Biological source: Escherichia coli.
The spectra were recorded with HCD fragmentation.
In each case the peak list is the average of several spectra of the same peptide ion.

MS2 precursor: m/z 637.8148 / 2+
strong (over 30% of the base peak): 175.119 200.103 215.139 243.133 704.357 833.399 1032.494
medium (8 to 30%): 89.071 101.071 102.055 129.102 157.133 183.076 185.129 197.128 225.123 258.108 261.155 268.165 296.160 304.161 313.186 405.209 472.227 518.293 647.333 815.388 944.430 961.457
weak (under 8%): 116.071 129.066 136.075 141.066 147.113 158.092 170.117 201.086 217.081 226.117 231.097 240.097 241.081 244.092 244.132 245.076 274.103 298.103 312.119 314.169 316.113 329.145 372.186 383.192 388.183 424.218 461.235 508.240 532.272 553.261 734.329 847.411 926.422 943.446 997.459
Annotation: [(175.119, "y1"), (304.161, "y2"), (405.209, "y3"), (518.293, "y4"), (647.333, "y5"), (704.357, "y6"), (833.399, "y7"), (961.457, "y8"), (1032.494, "y9"), (243.133, "b2"), (314.169, "b3"), (158.092, "y1-NH3"), (388.183, "y3-NH3"), (815.388, "y7-H2O"), (943.446, "y8-H2O"), (944.430, "y8-NH3"), (472.227, "y8-H2O++"), (508.240, "y9-NH3++"), (225.123, "b2-H2O"), (296.160, "b3-H2O"), (424.218, "b4-H2O"), (553.261, "b5-H2O"), (102.055, "a1"), (215.139, "a2"), (157.133, "int LA-CO"), (185.129, "int LA"), (200.103, "int AQ"), (231.097, "int TE"), (240.097, "int QE-H2O"), (258.108, "int QE"), (298.103, "int EGE-H2O"), (313.186, "int LAQ"), (316.113, "int EGE"), (329.145, "int AQE"), (101.071, "imm(Q)"), (244.132, "b2 isotope")]
Call: ELAQEGEITER (near certain, 99%)
Formula: C52H87N15O22
Calculated monoisotopic mass: 1273.6150 Da
Share of listed intensity explained: 78%
Protein: Uncharacterized protein YjiH (yjiH, P39379)
Protein's organism: Escherichia coli
Order not shown by the fragments: E1-L2